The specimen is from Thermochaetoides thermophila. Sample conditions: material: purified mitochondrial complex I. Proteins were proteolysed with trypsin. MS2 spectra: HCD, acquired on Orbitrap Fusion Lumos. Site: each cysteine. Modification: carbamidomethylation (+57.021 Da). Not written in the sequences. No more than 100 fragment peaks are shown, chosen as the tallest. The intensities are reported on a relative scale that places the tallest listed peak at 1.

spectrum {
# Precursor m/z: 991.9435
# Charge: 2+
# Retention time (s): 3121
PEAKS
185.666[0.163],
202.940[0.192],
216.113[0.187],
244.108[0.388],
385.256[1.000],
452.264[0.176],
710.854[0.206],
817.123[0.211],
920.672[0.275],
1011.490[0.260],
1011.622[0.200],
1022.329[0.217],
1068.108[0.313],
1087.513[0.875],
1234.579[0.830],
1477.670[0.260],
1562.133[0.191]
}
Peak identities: 385.26 y3 +PLR | 1087.51 y11 | 1234.58 y12 +F | 1477.67 y14 +GW | 244.11 b2 +GW | 216.11 a2
Suggested sequence: GWFDGWFGGSNANSDPLR
ID confidence: 0.90
Chemical formula: C90H119N25O27; Calculated monoisotopic mass: 1981.8707 Da; Matched intensity: 60%; Cleavages seen: 5 of 17; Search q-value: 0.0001; Precursor neutral mass: 1981.872 Da